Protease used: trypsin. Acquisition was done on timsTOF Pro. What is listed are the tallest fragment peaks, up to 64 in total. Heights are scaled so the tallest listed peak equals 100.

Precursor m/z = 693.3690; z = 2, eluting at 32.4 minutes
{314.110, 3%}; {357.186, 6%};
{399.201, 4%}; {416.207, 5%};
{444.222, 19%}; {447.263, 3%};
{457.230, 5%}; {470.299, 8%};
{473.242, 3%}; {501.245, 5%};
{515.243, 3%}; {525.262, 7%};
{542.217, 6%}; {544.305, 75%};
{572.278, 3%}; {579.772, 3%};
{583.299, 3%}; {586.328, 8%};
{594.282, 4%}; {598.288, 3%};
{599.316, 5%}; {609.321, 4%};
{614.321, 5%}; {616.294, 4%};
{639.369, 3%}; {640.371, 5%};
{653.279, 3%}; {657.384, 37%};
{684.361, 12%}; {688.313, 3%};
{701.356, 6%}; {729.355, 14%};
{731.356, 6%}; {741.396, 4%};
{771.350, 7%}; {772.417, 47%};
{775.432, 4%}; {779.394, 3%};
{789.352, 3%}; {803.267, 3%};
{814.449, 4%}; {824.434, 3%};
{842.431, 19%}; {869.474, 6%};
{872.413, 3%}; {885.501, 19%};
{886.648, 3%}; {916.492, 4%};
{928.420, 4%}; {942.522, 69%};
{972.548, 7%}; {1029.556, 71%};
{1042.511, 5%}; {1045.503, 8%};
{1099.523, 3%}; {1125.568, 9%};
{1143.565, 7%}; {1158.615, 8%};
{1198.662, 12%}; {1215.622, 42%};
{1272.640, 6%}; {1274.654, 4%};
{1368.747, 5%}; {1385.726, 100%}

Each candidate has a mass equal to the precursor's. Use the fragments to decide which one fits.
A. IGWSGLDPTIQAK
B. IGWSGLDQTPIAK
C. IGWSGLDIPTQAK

C, IGWSGLDIPTQAK. Counting the matched b and y ions gives 12 for A, 12 for B and 15 for C.

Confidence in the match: 0.99
Peak assignments:
mz,ion
357.19,b(3)
444.22,b(4)
447.26,y(4)
501.25,b(5)
544.31,y(5)
586.33,a(6)
599.32,y(11)-H2O++
614.32,b(6)
640.37,y(6)-NH3
657.38,y(6)
684.36,prec-H2O++
701.36,a(7)
729.36,b(7)
772.42,y(7)
824.43,b(8)-H2O
842.43,b(8)
885.50,y(8)
942.52,y(9)
1029.56,y(10)
1215.62,y(11)
1272.64,y(12)